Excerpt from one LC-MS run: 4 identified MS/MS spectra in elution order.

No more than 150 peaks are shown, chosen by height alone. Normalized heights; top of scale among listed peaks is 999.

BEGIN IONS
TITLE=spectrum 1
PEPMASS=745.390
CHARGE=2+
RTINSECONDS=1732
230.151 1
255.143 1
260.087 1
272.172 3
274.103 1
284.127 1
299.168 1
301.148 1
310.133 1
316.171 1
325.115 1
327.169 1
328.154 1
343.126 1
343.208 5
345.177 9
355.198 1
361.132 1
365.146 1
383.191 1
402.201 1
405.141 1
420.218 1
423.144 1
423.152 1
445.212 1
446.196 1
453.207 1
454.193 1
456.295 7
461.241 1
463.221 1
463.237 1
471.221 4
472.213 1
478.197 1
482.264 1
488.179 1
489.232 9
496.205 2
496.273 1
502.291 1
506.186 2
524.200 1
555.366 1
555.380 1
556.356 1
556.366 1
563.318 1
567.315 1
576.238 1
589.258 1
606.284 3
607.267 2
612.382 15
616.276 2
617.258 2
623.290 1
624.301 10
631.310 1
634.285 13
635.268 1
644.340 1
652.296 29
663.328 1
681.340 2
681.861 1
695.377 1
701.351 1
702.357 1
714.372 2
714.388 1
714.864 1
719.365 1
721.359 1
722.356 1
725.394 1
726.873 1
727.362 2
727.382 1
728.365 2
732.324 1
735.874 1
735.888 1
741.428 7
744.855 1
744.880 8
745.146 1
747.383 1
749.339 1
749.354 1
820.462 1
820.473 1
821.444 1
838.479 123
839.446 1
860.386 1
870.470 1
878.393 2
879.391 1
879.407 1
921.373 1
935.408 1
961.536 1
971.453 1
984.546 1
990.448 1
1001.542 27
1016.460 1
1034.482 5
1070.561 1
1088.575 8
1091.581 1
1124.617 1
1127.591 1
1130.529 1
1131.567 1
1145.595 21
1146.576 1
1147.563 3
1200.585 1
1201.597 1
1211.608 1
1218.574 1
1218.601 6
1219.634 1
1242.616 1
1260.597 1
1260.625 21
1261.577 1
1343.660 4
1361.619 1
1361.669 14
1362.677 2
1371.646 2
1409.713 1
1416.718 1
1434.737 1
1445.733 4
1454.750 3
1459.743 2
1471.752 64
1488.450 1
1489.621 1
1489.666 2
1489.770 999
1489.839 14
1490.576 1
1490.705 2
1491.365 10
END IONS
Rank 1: KTDGSYPEGVLAPR
Probability: 0.90
Calculated mass: 1488.7573 Da
Intensity explained: 88%
Protein: Fibrobacter succinogenes major paralogous domain-containing protein (D1632_06130, A0A3M7LB12)
Position in protein: 37-50
Fragment ions: {"272.172": "y2 +PR", "343.208": "y3 +A", "456.295": "y4 +L", "555.366": "y5 +V", "612.382": "y6 +G", "741.428": "y7 +E", "838.479": "y8 +P", "1001.542": "y9 +Y", "1088.575": "y10 +S", "1145.595": "y11 +G", "1260.625": "y12 +D", "1361.669": "y13 +T", "681.340": "y13(2+)", "230.151": "b2 +KT", "345.177": "b3 +D", "402.201": "b4 +G", "489.232": "b5 +S", "652.296": "b6 +Y", "749.339": "b7 +P", "878.393": "b8 +E", "935.408": "b9 +G", "1034.482": "b10 +V", "1147.563": "b11 +L", "1218.601": "b12 +A", "255.143": "y2-NH3", "820.473": "y8-H2O", "821.444": "y8-NH3", "1070.561": "y10-H2O", "1127.591": "y11-H2O", "1242.616": "y12-H2O", "1343.660": "y13-H2O", "327.169": "b3-H2O", "328.154": "b3-NH3", "471.221": "b5-H2O", "634.285": "b6-H2O", "635.268": "b6-NH3", "732.324": "b7-NH3", "860.386": "b8-H2O", "1016.460": "b10-H2O", "1130.529": "b11-NH3", "1200.585": "b12-H2O", "624.301": "a6", "1489.770": "parent", "556.366": "y5 13C", "879.391": "b8 13C", "1201.597": "b12-H2O 13C", "1362.677": "y13 13C"}

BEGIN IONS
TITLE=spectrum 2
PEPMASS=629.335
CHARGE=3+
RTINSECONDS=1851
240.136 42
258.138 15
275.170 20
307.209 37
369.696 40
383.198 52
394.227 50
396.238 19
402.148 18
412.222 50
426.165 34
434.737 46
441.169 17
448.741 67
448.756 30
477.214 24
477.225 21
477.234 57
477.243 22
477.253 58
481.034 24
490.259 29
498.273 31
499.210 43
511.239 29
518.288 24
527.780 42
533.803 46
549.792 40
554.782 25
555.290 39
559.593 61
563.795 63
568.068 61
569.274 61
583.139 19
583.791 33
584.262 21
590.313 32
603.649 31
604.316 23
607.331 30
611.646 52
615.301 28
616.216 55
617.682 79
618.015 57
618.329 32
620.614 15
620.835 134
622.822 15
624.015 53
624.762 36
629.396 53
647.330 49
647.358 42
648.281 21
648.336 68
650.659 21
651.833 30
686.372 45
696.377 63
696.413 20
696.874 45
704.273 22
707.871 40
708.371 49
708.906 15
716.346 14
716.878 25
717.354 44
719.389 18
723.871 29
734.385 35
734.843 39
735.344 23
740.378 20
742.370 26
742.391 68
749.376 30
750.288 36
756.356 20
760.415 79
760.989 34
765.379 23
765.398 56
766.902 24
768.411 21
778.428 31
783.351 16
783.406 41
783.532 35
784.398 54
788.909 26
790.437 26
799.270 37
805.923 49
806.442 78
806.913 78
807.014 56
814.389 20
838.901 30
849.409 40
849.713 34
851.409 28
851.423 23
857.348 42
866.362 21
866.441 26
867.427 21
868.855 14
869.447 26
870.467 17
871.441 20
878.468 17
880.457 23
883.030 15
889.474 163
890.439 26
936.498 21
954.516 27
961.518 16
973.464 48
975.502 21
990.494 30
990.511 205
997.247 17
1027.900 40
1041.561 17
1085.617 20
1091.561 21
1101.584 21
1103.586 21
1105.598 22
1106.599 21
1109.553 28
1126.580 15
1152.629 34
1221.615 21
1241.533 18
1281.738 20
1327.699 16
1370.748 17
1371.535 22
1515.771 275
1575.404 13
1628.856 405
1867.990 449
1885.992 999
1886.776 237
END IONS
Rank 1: EKITSSHLTELGLSDQK
Probability: 0.99
Calculated mass: 1884.9793 Da
Intensity explained: 43%
Fragment ions: {"275.170": "y2 +QK", "477.234": "y4 +SD", "590.313": "y5 +L", "647.330": "y6 +G", "760.415": "y7 +L", "889.474": "y8 +E", "990.511": "y9 +T", "1103.586": "y10 +L", "620.835": "y11(2+) +H", "1327.699": "y12 +S", "707.871": "y13(2+) +S", "1515.771": "y14 +T", "1628.856": "y15 +I", "783.406": "b7", "448.741": "b8(2+) +L", "1126.580": "b10 +TE", "563.795": "b10(2+)", "871.441": "y8-H2O", "749.376": "y14-H2O(2+)", "805.923": "y15-H2O(2+)", "870.467": "y16-NH3(2+)", "240.136": "b2-H2O", "765.398": "b7-H2O", "383.198": "b7-H2O(2+)", "878.468": "b8-H2O", "490.259": "b9-H2O(2+)", "1109.553": "b10-NH3", "554.782": "b10-H2O(2+)", "555.290": "b10-NH3(2+)", "696.377": "b13-H2O(2+)", "740.378": "b14-NH3(2+)", "1885.992": "parent", "696.874": "b13-H2O(2+) 13C", "708.371": "y13(2+) 13C"}

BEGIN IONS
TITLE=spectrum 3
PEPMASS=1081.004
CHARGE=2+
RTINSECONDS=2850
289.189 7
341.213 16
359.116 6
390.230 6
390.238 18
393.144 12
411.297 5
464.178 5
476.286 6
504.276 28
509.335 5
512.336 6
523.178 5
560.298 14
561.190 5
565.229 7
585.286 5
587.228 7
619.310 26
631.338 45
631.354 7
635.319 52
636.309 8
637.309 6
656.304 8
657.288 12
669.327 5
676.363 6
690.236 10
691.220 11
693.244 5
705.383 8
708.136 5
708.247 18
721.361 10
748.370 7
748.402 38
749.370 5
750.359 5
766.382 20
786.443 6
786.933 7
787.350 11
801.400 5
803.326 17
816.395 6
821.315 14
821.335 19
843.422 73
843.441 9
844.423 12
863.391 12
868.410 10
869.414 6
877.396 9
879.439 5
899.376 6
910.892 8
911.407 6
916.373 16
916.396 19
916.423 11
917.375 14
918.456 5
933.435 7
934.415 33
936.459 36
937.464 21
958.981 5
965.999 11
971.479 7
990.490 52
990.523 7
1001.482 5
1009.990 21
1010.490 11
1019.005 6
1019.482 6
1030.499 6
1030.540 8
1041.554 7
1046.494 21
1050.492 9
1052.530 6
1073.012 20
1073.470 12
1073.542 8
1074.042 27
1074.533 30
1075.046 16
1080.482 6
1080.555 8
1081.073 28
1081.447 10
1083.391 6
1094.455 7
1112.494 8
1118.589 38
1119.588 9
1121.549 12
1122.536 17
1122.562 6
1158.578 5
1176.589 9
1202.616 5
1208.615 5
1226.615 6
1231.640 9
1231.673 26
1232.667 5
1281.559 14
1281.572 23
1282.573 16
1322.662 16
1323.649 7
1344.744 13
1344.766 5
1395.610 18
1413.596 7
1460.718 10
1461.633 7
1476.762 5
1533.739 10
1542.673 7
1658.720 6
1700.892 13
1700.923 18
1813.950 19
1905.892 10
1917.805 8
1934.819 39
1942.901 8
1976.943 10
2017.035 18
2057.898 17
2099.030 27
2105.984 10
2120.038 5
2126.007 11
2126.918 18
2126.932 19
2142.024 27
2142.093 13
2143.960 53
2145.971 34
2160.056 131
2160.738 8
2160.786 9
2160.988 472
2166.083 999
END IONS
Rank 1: LLNYDFNC[Carbamidomethyl]ANGMIMNTAAK
Probability: 0.90
Calculated mass: 2159.9802 Da
Intensity explained: 26%
Protein: Uncharacterized protein (D1632_04535, A0A3M7LG06)
Position in protein: 131-149
Fragment ions: {"289.189": "y3 +AAK", "390.238": "y4 +T", "635.319": "y6 +MN", "748.402": "y7 +I", "879.439": "y8 +M", "936.459": "y9 +G", "1050.492": "y10 +N", "1121.549": "y11 +A", "1281.572": "y12 +C[Carbamidomethyl]", "1395.610": "y13 +N", "1542.673": "y14 +F", "910.892": "y16(2+) +YD", "1934.819": "y17 +N", "341.213": "b3 +LLN", "504.276": "b4 +Y", "619.310": "b5 +D", "766.382": "b6 +F", "1413.596": "b12", "918.456": "y9-H2O", "1917.805": "y17-NH3", "748.370": "b6-H2O", "863.391": "b7-NH3", "1094.455": "b9-NH3", "476.286": "a4", "2160.988": "parent", "749.370": "b6-H2O 13C", "937.464": "y9 13C", "1122.562": "y11 13C", "1282.573": "y12 13C"}

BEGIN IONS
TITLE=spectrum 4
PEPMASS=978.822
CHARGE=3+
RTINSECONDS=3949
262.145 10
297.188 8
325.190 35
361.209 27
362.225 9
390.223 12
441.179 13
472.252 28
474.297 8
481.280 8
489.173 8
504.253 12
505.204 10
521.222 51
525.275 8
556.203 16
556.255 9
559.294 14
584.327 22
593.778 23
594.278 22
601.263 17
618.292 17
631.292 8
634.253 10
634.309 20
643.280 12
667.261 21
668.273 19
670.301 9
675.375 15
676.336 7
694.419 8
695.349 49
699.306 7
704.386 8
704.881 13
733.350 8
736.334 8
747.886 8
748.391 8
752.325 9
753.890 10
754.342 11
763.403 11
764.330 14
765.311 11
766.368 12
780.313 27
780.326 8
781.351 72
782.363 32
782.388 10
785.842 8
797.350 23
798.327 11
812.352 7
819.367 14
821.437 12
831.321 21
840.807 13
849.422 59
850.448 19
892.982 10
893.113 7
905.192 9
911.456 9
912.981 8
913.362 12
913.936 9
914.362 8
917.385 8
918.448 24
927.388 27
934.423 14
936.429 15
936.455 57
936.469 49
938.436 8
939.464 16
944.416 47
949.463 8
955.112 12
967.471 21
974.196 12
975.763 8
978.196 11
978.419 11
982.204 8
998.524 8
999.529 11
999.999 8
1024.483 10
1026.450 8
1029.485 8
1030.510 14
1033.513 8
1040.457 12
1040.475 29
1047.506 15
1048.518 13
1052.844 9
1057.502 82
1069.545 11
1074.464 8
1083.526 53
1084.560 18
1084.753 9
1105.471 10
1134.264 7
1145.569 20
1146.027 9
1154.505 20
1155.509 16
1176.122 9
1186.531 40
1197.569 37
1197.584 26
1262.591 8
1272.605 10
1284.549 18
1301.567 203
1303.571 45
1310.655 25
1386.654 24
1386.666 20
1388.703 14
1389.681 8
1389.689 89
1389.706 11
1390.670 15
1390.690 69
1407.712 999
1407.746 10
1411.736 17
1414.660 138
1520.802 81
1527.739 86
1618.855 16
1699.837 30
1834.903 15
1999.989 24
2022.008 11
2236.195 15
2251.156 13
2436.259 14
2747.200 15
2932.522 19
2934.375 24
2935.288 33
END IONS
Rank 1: IFQDNYYIEDIIPLNFSSSNSIVDK
Probability: 0.99
Calculated mass: 2933.4335 Da
Intensity explained: 63%
Protein: Uncharacterized protein (D1632_04400, A0A3M7LFU8)
Position in protein: 407-431
Fragment ions: {"361.209": "y3 +VDK", "474.297": "y4 +I", "675.375": "y6 +NS", "849.422": "y8 +SS", "936.469": "y9 +S", "1083.526": "y10 +F", "1197.569": "y11 +N", "1310.655": "y12 +L", "1407.712": "y13 +P", "1520.802": "y14 +I", "939.464": "y17(2+) +EDI", "504.253": "b4", "618.292": "b5 +N", "781.351": "b6 +Y", "944.416": "b7 +Y", "1057.502": "b8 +I", "1186.531": "b9 +E", "1301.567": "b10 +D", "1414.660": "b11 +I", "1527.739": "b12 +I", "918.448": "y9-H2O", "1389.689": "y13-H2O", "1390.670": "y13-NH3", "695.349": "y13-H2O(2+)", "601.263": "b5-NH3", "764.330": "b6-NH3", "927.388": "b7-NH3", "1040.475": "b8-NH3", "1284.549": "b10-NH3", "1834.903": "b15-NH3", "1386.654": "a11", "325.190": "int PLN", "441.179": "int NYY", "505.204": "int FQDN", "521.222": "int YIED", "556.203": "int DNYY", "1390.690": "y13-H2O 13C"}

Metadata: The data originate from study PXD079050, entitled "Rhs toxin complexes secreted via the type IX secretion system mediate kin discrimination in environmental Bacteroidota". The sample is from Chryseobacterium nematophagum. Sample details: material: culture supernatant (secreted proteins); genotype: wild type; time: overnight culture; extract: TCA precipitation. Protease: trypsin. Acquisition was done on timsTOF HT.